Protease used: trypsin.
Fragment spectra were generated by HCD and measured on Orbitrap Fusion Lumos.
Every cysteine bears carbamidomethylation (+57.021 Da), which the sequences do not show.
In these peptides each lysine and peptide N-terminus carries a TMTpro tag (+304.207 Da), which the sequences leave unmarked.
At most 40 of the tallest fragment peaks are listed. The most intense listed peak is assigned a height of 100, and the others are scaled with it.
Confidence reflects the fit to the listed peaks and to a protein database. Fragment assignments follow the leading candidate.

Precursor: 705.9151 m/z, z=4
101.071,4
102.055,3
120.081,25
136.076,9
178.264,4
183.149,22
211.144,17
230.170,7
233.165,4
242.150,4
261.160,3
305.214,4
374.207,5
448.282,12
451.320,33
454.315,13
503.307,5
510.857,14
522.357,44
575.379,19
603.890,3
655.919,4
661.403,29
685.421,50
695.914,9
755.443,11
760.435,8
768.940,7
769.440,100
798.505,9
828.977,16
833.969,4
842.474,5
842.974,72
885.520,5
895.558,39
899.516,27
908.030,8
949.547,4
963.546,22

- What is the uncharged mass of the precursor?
  The calculation (m/z − 1.00728) × 4 returns 2819.631 Da.

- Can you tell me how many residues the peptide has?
  Peptide length = 17 residues.

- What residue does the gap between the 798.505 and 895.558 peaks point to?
  Peak-to-peak difference 97.053; matches proline (P), residue mass 97.053.

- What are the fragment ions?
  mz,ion
451.32,y1
522.36,y2
685.42,y3
798.51,y4
895.56,y5
448.28,y5^2+
454.32,b3^2+
510.86,b4^2+
575.38,b5^2+
603.89,b6^2+
661.40,b7^2+
769.44,b9^2+
842.97,b10^2+
899.52,b11^2+
963.55,b12^2+
695.91,b8-H2O^2+
760.44,b9-H2O^2+
833.97,b10-H2O^2+
183.15,internal PL-CO
211.14,internal PL
233.17,internal FL-CO
242.15,internal LQ
261.16,internal FL
374.21,internal PLY
101.07,imm(Q)
102.06,imm(E)
120.08,imm(F)
136.08,imm(Y)
305.21,intact tag

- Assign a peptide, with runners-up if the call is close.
  GLKLEGDSEFLQPLYAK (secure)

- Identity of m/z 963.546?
  The peak at m/z 963.546 is assigned to b12^2+, which represents the first 12 residues (GLKLEGDSEFLQ), charge 2+.

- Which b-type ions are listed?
  b3, b4, b5, b6, b7, b9, b10, b11 and b12.

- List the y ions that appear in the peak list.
  y1, y2, y3, y4 and y5.